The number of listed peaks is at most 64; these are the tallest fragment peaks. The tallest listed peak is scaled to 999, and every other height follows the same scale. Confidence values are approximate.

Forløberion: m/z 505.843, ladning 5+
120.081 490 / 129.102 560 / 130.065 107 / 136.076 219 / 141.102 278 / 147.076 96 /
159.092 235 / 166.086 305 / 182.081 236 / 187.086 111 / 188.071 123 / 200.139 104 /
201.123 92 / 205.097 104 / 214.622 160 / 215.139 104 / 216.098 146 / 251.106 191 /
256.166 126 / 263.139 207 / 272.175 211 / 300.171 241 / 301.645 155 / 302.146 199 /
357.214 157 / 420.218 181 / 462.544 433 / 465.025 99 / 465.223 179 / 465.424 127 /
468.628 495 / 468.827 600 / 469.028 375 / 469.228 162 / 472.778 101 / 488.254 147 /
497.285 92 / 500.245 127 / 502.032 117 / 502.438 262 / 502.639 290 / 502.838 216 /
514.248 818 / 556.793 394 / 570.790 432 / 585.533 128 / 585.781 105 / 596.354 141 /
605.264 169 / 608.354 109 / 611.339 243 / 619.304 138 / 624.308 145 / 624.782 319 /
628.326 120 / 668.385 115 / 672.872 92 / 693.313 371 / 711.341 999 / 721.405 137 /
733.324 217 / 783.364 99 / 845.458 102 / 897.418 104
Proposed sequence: RRDGWPAMGIHGDKSQQERDW
Certainty: good, 90%
PTMs: none | Elemental formula: C107H161N37O33S | Intensity explained: 30% | Bonds covered: 8 of 20 | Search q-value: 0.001 | From protein: Probable ATP-dependent RNA helicase DDX5 (DDX5, P17844) | Protein's organism: Homo sapiens | Termini: one end was not made by the enzyme
Annotation:
159.092: imm(W)
187.086: y1-H2O
205.097: y1
214.622: b3^2
420.218: b7^2
462.544: y11^3
502.438: p-NH3^5
502.639: p-NH3^5 iso1
502.838: p-NH3^5 iso2
514.248: b9^2
570.790: b10^2
605.264: y4
624.782: y10^2
693.313: y11^2
733.324: y5

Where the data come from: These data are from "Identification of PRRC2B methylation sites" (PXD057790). This one is from Homo sapiens. Anti-HA immunoprecipitation from HEK 293T cells; S-trap digestion with chymotrypsin, reduction and alkylation, Oasis HLB cleanup; nanoAcquity nanoLC on Q Exactive Plus, DDA Top10; Proteome Discoverer search for arginine methylation. Sample conditions: strain: HEK 293T; extract: chymotrypsin digest. Enzyme: chymotrypsin. Fragmentation: HCD.